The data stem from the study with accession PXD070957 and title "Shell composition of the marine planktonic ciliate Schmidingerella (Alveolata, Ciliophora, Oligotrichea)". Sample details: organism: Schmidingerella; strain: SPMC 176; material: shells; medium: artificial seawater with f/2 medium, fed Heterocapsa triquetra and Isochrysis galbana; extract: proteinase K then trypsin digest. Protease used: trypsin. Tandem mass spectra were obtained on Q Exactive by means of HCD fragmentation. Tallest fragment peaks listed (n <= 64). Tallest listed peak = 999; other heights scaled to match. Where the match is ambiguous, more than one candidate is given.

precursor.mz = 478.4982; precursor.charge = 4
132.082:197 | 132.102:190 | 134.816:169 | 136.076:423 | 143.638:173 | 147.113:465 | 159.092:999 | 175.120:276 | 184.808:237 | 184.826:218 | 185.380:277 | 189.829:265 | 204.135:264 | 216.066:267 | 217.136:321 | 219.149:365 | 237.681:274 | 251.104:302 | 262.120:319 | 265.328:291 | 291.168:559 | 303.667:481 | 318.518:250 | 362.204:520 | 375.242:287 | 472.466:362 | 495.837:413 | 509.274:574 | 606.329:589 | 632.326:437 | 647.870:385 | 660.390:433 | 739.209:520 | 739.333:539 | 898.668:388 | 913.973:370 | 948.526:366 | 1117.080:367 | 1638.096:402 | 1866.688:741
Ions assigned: 147.11: y1 | 159.09: W immonium | 204.14: y2 | 219.15: a2 | 291.17: y3 | 303.67: y6^2 | 362.20: y4 | 375.24: b3 | 509.27: y5 | 606.33: y6
Best match: VFKKAADETWEPFASGK
How sure: 90%
Not ruled out: none in contention
Modifications: none; Chemical formula: C89H131N21O26; Matched intensity: 33%; Backbone bonds with an ion: 7 of 16; Order not shown by the fragments: V1-K3, K4-E11